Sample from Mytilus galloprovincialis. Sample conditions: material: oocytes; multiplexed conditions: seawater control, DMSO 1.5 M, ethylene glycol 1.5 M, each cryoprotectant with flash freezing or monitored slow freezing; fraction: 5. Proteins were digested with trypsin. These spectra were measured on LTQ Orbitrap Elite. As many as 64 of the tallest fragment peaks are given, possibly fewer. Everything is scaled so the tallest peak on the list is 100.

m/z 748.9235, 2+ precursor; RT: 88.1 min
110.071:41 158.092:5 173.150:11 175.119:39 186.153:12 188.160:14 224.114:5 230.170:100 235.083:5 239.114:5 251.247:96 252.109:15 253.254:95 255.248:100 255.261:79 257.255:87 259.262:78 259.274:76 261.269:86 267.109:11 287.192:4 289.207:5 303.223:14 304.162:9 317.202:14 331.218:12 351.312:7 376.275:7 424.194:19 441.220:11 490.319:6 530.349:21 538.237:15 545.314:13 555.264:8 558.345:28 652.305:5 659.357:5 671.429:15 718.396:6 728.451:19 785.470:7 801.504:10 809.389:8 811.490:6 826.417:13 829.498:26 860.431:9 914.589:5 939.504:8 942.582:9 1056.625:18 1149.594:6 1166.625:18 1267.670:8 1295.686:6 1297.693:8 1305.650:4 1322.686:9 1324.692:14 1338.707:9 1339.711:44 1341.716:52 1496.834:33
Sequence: [TMT6plex]-TGGLLGTLNHER - 0.99
Modifications: a TMT 6/10/11-plex tag on the N-terminus; Bonds covered: 9 of 11; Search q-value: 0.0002; Order taken from the database: G2-L4
Assigned peaks:
110.071 H immonium
158.092 y1-NH3
175.119 y1
230.170 whole tag
303.223 a1
304.162 y2
331.218 b1
424.194 y3-NH3
441.220 y3
530.349 a4
538.237 y4-NH3
555.264 y4
558.345 b4
671.429 b5
728.451 b6
801.504 a7
809.389 y7-NH3
811.490 b7-H2O
826.417 y7
829.498 b7
914.589 a8
939.504 y8
942.582 b8
1056.625 b9
1149.594 y11-NH3
1166.625 y11
1496.834 parent